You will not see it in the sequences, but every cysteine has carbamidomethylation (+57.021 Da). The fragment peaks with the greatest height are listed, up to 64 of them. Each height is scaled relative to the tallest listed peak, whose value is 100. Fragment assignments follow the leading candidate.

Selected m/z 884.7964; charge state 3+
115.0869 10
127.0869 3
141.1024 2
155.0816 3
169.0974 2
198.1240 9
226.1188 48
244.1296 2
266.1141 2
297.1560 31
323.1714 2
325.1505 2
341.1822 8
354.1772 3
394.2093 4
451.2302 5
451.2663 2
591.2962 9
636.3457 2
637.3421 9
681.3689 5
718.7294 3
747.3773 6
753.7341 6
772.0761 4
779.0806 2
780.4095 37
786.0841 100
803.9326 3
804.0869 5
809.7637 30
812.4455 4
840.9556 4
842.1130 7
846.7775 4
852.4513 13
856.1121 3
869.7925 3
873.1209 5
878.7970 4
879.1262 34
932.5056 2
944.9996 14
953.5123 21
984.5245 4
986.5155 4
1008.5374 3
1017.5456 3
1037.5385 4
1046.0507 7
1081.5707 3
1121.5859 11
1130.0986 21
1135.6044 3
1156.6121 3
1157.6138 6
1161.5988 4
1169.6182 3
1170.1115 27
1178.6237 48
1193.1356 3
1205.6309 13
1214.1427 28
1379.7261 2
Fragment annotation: 244.1296 y2 +PQ, 341.1822 y3 +P, 681.3689 y6 +PSR, 637.3421 y12++, 812.4455 y15++ +PPR, 840.9556 y16++ +G, 953.5123 y18++ +PQ, 1017.5456 y19++ +Q, 1046.0507 y20++ +G, 1081.5707 y21++ +A, 1130.0986 y22++ +P, 1178.6237 y23++ +P, 786.0841 y23+++, 1214.1427 y24++ +A, 809.7637 y24+++, 852.4513 y25+++ +Q, 226.1188 b2 +PQ, 297.1560 b3 +A, 394.2093 b4 +P, 747.3773 b8, 1379.7261 b14, 986.5155 b20++, 1156.6121 b23++ +PSR, 323.1714 y3-H2O, 803.9326 y15-NH3++, 944.9996 y18-NH3++, 1008.5374 y19-H2O++, 1037.5385 y20-NH3++, 1121.5859 y22-NH3++, 1169.6182 y23-H2O++, 1170.1115 y23-NH3++, 1205.6309 y24-NH3++, 198.1240 a2, 878.7970 parent-H2O+++, 879.1262 parent-NH3+++, 127.0869 int. GP-CO, 141.1024 int. AP-CO, 155.0816 int. GP, 169.0974 int. AP, 354.1772 int. QPQ, 451.2302 int. PPAGQ
Call: PQAPPAGQPQGPPRPPQGGRPSRPPQ
Reliability: 0.90
Calculated mass: 2651.3793 Da; Error: -4.5 ppm; Precursor neutral mass: 2651.367 Da

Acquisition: In terms of species, the sample is from Homo sapiens. Fragmentation mode: HCD.